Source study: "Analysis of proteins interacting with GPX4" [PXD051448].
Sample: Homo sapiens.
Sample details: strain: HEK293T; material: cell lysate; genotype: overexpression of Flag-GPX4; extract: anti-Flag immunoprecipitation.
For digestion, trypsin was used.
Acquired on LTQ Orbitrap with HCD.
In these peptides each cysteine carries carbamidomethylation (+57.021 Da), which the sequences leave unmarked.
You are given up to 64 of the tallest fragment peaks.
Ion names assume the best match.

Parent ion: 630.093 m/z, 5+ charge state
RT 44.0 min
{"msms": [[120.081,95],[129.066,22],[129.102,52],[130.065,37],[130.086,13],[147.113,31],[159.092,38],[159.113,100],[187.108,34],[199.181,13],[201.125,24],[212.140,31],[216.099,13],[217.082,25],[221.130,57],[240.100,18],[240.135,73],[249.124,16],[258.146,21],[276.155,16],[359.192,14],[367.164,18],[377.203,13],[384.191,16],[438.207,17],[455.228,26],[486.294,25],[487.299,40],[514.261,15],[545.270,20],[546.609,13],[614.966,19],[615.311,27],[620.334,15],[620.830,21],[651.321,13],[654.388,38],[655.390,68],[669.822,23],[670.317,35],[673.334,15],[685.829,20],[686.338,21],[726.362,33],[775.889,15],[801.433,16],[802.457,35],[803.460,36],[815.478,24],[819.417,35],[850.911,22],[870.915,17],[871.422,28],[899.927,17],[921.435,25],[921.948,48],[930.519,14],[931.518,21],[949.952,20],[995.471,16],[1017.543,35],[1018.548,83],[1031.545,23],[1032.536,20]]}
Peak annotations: none made
Sequence: unidentified